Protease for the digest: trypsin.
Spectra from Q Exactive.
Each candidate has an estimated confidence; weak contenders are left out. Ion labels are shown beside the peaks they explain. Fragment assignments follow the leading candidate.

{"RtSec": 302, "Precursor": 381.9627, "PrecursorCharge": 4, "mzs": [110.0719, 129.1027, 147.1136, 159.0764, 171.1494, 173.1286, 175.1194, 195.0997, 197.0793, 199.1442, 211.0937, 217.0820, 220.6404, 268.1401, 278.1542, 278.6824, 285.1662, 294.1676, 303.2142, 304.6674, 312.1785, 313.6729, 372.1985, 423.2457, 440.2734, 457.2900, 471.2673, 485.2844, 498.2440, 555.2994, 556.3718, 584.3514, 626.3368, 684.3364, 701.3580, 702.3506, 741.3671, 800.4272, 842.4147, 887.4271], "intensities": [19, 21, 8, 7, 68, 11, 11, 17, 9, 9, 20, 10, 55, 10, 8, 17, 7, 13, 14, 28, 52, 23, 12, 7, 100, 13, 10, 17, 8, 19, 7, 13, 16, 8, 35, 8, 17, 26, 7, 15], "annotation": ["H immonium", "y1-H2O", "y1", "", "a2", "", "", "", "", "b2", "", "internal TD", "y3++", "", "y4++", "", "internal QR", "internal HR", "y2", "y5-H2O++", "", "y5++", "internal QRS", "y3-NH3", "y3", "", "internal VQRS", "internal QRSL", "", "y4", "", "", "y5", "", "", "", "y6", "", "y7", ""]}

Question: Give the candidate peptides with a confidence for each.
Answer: VVQRSLTDADHRK 99%

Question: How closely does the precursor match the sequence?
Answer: The deviation from the calculated m/z of 381.9615 is +3.2 ppm.

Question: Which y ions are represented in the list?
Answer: y1, y2, y3, y4, y5, y6 and y7.